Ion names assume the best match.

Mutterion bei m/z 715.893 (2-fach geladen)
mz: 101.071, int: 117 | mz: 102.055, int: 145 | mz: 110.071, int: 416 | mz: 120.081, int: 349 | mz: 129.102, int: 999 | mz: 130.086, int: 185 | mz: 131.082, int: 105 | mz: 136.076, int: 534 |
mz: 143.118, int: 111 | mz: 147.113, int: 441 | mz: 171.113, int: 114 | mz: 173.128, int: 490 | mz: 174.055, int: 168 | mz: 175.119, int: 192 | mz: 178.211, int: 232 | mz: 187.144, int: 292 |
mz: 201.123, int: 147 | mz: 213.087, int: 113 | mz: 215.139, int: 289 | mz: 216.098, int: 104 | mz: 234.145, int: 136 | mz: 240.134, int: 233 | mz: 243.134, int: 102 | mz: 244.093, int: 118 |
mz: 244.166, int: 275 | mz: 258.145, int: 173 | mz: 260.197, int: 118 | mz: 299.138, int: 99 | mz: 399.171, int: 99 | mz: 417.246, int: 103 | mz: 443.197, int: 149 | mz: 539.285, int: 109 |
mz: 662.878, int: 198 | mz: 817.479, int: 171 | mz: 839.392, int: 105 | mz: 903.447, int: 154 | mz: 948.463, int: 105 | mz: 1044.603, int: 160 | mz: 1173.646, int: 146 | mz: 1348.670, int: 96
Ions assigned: none made
Interpretation: no reliable match

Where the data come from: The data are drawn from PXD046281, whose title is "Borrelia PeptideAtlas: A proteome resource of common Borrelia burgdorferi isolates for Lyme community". Derived from Borreliella burgdorferi. Recorded for this sample: run type: fraction series; strain: B31-5A4; extract: total proteome, high pH reversed-phase fractionation; fraction: fraction 1.